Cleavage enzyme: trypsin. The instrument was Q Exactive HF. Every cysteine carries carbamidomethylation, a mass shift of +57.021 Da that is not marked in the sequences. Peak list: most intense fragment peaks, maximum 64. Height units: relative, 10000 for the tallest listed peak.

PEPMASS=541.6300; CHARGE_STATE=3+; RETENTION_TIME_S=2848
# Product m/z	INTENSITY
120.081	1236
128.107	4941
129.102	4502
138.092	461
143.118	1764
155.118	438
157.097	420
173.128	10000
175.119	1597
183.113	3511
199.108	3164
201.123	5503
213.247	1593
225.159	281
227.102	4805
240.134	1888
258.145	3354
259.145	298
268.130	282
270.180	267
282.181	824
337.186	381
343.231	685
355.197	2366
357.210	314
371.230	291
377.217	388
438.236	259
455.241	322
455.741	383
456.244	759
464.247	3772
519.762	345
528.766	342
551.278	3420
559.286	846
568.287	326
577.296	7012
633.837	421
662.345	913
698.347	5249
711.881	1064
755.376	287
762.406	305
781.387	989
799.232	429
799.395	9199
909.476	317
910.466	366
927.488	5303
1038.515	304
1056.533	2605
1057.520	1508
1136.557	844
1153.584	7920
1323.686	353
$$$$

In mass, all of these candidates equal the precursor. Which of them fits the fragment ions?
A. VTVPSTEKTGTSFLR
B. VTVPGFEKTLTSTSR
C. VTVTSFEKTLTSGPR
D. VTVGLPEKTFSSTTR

VTVGLPEKTFSSTTR, candidate D.

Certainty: 99%
Identified fragments: 120.081 F immonium, 129.102 int VG-CO, 157.097 int VG, 173.128 a2, 175.119 y1, 183.113 b2-H2O, 199.108 int PE-CO, 201.123 b2, 227.102 int PE, 240.134 int EK-H2O, 258.145 int EK, 270.180 int VGL, 282.181 b3-H2O, 337.186 int PEK-H2O, 355.197 int PEK, 357.210 b4, 371.230 int TVGL, 377.217 y3, 455.241 y8-H2O++, 456.244 int PEKT, 464.247 y4, 519.762 y9-H2O++, 528.766 y9++, 551.278 y5, 568.287 y10-H2O++, 577.296 y10++, 633.837 y11++, 662.345 y12++, 698.347 y6, 711.881 y13++, 762.406 y14++, 781.387 y7-H2O, 799.395 y7, 909.476 y8-H2O, 910.466 y8-NH3, 927.488 y8, 1038.515 y9-H2O, 1056.533 y9, 1136.557 y10-NH3, 1153.584 y10, 1323.686 y12